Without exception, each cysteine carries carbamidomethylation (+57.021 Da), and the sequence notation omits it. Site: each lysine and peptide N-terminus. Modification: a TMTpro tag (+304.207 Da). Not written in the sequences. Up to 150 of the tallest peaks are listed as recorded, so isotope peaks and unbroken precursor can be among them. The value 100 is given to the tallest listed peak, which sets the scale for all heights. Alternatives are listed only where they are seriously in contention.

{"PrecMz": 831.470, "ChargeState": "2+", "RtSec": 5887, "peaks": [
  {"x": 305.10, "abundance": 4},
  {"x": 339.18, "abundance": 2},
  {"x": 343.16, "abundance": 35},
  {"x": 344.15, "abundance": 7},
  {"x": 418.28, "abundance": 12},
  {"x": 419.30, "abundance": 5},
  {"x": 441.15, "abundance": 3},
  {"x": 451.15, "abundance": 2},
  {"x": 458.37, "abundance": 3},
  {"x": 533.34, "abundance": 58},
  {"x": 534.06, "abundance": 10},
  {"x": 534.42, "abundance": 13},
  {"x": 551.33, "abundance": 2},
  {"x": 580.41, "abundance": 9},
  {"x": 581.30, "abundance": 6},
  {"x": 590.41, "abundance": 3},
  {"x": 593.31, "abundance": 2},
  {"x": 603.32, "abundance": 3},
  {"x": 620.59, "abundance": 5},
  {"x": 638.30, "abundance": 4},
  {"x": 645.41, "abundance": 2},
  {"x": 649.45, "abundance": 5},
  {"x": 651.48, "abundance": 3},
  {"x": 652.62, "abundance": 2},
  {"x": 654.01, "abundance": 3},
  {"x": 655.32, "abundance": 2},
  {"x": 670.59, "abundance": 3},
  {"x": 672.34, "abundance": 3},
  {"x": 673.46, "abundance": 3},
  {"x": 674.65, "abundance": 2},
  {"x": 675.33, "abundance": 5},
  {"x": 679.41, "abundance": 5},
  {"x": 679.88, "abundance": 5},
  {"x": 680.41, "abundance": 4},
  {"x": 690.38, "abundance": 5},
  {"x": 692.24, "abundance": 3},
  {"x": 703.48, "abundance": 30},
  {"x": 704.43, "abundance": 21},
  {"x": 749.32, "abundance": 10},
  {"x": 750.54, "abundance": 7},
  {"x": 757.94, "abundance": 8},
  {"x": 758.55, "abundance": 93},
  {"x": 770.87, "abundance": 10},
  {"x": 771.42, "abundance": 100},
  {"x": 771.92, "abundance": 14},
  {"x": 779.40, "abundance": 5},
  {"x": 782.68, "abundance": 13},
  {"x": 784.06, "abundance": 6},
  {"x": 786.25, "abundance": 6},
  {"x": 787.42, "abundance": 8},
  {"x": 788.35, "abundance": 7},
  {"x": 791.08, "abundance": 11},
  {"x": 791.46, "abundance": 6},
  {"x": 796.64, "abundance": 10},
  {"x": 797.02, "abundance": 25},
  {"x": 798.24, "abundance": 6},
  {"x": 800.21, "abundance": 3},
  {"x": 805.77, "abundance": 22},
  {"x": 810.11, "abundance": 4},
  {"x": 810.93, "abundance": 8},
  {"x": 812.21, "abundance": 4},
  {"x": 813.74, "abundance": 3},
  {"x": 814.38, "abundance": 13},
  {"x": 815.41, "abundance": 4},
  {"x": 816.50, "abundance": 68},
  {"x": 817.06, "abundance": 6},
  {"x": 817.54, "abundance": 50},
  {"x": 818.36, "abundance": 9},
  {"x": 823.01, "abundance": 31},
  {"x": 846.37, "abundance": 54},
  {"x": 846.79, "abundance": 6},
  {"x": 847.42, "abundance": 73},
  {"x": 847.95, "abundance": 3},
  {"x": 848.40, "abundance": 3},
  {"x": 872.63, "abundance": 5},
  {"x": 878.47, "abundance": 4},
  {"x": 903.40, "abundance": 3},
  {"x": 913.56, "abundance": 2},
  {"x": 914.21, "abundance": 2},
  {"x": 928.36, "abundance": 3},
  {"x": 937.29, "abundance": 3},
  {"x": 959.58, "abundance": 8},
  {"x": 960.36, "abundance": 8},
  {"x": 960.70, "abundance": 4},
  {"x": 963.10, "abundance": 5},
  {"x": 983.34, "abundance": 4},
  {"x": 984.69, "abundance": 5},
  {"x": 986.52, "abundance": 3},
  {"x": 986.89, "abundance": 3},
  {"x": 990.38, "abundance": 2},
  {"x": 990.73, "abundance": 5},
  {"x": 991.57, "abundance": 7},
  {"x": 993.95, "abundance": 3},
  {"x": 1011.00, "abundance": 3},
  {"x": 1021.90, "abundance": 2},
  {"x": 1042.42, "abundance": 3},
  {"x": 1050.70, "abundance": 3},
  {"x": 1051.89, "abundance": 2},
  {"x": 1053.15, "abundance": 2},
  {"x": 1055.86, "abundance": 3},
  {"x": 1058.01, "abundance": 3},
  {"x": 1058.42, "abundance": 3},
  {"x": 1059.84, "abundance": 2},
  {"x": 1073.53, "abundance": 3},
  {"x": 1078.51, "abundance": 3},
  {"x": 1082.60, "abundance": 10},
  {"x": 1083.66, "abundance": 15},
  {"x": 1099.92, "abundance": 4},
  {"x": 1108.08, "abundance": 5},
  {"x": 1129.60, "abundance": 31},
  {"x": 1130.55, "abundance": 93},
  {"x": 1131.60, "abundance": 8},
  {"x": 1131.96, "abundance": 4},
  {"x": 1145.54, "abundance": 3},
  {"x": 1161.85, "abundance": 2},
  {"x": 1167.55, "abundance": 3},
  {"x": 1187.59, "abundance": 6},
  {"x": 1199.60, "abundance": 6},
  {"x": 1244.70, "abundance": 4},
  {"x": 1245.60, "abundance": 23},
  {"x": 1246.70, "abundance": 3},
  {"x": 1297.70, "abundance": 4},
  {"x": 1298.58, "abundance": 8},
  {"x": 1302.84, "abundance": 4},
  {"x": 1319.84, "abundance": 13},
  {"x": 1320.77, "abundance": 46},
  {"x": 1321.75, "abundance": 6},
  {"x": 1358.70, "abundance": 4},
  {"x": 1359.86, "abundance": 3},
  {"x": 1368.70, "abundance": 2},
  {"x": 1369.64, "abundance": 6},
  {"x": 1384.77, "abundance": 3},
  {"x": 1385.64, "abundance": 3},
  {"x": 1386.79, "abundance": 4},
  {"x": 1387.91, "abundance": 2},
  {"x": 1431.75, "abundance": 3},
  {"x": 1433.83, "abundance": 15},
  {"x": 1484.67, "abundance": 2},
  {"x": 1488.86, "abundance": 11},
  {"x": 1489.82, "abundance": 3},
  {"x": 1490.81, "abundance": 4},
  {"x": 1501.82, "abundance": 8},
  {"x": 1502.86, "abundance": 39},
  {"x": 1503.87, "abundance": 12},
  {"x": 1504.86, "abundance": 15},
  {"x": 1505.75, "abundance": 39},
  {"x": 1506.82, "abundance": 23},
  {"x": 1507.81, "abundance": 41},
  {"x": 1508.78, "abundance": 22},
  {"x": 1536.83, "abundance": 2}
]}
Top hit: LDGLLPPGSFWR [0.90]
Modifications: only the fixed ones
Calculated mass: 1660.9262 Da
Share of listed intensity explained: 19%
Bond coverage: 6 of 11
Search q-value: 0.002
Source protein: Uncharacterized protein (KY5_4970, A0A291QEJ6)
Position in protein: 144-155
Protein's organism: Streptomyces formicae
Precursor neutral mass: 1660.925 Da
Fragment ions:
- b5, 816.50
- b2, 533.34
- y7, 846.37
- y2-H2O, 343.16
- y10, 1129.60
- b4, 703.48
- b1, 418.28
- y6, 749.32
- y8, 959.58
- y11, 1244.70
- b3, 590.41
- b6, 913.56

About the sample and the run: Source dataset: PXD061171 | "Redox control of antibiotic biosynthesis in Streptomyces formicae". The sample under study is from Streptomyces formicae. Conditions of this sample: material: whole-cell biomass; medium: SFM agar; time: 5 days growth. Protease for the digest: trypsin. These are CID spectra acquired on Orbitrap Eclipse. MS2 resolution: low (0.5 m/z tolerance).